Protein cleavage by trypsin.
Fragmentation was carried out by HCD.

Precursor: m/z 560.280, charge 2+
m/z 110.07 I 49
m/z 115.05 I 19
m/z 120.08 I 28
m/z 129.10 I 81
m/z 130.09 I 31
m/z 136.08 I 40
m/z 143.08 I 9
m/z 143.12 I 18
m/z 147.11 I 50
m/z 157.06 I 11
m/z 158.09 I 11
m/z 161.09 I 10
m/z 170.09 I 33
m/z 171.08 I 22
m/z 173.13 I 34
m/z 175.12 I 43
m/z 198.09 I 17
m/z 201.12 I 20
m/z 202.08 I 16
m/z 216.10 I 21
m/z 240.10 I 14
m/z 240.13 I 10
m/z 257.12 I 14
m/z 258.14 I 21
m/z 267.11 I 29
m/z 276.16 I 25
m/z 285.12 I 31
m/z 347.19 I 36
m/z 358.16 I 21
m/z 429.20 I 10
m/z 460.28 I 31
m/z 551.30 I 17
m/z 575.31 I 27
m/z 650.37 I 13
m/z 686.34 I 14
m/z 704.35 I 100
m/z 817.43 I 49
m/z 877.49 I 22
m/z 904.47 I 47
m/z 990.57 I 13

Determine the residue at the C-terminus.
K (lysine).

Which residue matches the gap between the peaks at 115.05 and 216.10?
Spacing 101.05 -> threonine (T), residue mass 101.05.

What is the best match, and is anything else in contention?
GGTSIEDLAEK
Confidence: confident, 99%

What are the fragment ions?
m/z 704.35: y6
m/z 129.10: y1-H2O
m/z 147.11: y1
m/z 817.43: y7
m/z 904.47: y8
m/z 347.19: y3
m/z 173.13: int. SI-CO
m/z 285.12: b4-H2O
m/z 130.09: y1-NH3
m/z 460.28: y4
m/z 575.31: y5
m/z 276.16: y2
m/z 358.16: int. IED
m/z 216.10: b3
m/z 258.14: y2-H2O
m/z 201.12: int. SI
m/z 115.05: b2
m/z 198.09: b3-H2O
m/z 686.34: y6-H2O
m/z 429.20: int. EDLA

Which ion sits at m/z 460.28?
The signal at m/z 460.28 is annotated y4: the last 4 residues (LAEK), charge 1+.

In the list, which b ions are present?
b2 and b3.

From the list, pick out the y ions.
y1, y2, y3, y4, y5, y6, y7 and y8.

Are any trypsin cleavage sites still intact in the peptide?
Missed cleavages: none.